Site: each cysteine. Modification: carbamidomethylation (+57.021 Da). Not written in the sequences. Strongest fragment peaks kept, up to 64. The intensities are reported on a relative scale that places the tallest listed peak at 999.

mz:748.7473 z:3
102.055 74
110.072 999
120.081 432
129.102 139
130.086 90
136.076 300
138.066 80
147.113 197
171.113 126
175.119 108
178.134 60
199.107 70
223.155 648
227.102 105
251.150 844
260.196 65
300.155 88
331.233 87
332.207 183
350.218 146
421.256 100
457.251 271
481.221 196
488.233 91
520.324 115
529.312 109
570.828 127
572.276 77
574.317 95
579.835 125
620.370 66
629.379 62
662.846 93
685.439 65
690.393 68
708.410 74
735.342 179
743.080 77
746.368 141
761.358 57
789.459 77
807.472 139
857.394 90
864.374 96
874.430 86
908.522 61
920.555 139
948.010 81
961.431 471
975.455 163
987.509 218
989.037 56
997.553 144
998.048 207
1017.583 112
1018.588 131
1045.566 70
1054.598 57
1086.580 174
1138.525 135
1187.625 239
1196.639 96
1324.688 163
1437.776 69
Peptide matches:
1) HLVAVSTVIHTVIQGDQDAIK: 99%
Molecular formula: C99H166N28O31; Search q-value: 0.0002; Source protein: AAEL008829-PA (AaeL_AAEL008829, A0A1S4FKP5); Protein positions: 2060-2080; Protein's organism: Aedes aegypti; Measured neutral mass: 2243.220 Da; Stretches of unproven order: H1-L2, S6-T7, G15-D16, Q17-D18
Interpreted peaks: 147.11: y1 | 260.20: y2 | 331.23: y3 | 574.32: y5 | 746.37: y7 | 874.43: y8 | 987.51: y9 | 1086.58: y10 | 1187.63: y11 | 1324.69: y12 | 662.85: y12++ | 1437.78: y13 | 948.01: y18++ | 997.55: y19++ | 251.15: b2 | 350.22: b3 | 421.26: b4 | 520.32: b5 | 708.41: b7 | 807.47: b8 | 920.56: b9 | 529.31: b10++ | 579.84: b11++ | 129.10: y1-H2O | 130.09: y1-NH3 | 857.39: y8-NH3 | 989.04: y19-NH3++ | 332.21: b3-H2O | 690.39: b7-H2O | 789.46: b8-H2O | 570.83: b11-H2O++ | 620.37: b12-H2O++ | 223.16: a2 | 743.08: parent-NH3+++ | 171.11: internal-VA | 300.16: internal-DAI | 110.07: imm(H) | 998.05: y19++ isotope

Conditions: Species of origin: Aedes aegypti aegypti. Conditions of this sample: material: eggshell from mature ovarian follicles; extract: 6 M guanidine hydrochloride extraction, gel band; time: 4 days after blood meal. Digestion enzyme: trypsin. Instrument of acquisition: Q Exactive Plus.